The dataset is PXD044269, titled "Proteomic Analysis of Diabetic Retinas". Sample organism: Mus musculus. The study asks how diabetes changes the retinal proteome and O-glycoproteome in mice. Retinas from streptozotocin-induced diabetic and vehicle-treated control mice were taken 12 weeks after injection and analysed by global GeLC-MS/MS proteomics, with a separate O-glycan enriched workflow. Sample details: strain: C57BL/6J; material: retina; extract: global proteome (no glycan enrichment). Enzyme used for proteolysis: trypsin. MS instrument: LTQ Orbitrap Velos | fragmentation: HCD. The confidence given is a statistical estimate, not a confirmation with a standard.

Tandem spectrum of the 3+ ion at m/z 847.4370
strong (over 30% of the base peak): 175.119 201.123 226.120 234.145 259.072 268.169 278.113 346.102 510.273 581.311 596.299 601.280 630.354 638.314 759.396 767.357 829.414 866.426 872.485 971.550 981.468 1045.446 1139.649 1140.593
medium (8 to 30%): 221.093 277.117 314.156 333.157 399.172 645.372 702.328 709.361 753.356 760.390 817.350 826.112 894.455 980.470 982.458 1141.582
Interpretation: (pyro)-QM(ox)SVKEDLDKVEPAVIEAQNAVK
Estimated confidence: 0.90
Mods: cyclisation to pyroglutamate on the N-terminus and oxidation on M2 | Formula: C109H182N28O39S | Error: +2.0 ppm | Intensity explained: 37% | Bonds covered: 9 of 22 | Protein match: Cytoplasmic dynein 1 heavy chain 1 (Dync1h1, Q9JHU4) | Protein positions: 3273-3295 | Taxon: Mus musculus | Observed mass: 2539.289 Da | Order not fixed by the main ion series: Q1-M2, V4-D7, L8-D9, K10-E12, P13-A14, A18-K23
Peak annotations:
y11+	1139.649
y8+	872.485
y7+	759.396
b6-CH4SO+	638.314
y6+	630.354
y9+	971.550
b9+	1045.446
b3+	346.102
b2+	259.072
b8-CH4SO+	866.426
b7+	817.350